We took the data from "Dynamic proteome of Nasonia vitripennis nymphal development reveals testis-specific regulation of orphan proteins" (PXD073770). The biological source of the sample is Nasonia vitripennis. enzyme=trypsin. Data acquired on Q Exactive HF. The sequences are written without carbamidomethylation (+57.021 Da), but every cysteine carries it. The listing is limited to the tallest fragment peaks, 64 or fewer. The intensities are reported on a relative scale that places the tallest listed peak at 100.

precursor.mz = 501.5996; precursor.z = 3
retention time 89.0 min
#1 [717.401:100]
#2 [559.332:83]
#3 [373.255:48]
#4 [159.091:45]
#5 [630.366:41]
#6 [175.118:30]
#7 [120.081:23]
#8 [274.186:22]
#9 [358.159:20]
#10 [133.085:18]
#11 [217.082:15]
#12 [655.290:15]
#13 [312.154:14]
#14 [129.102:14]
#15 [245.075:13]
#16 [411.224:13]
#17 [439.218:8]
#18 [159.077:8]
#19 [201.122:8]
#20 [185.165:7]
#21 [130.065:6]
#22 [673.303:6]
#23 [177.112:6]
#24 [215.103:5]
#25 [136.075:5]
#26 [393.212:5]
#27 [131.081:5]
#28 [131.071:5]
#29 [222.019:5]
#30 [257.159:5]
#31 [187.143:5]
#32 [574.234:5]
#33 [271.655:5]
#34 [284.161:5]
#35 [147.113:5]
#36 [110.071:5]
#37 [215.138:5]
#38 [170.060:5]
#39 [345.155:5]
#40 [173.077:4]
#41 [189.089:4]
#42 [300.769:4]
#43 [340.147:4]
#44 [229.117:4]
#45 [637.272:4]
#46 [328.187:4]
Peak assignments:
  175.118 y1 +R
  274.186 y2 +V
  373.255 y3 +V
  559.332 y4 +W
  630.366 y5 +A
  717.401 y6 +S
  245.075 b2 +ED
  358.159 b3 +L
  673.303 b6 +VDT
  257.159 y2-17
  271.655 y4-17^2+
  340.147 b3-18
  439.218 b4-18
  655.290 b6-18
  217.082 a2
  131.081 internal SA-28
  159.077 internal SA
  187.143 internal TL-28
  201.122 internal LS
  215.103 internal VD
  215.138 internal TL
  229.117 internal DL
  328.187 internal DLV
  345.155 internal SAW
  159.091 immonium W
Proposed peptides:
#1 EDLVDTLSAWVVR, 99%
Intensity explained: 76%
Backbone bonds with an ion: 9 of 12
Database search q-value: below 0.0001
Source protein: Thioredoxin domain-containing protein (100121961, A0A7M7G6W8)
Protein's organism: Nasonia vitripennis
Residues the ladder does not order: E1-D2, V4-T6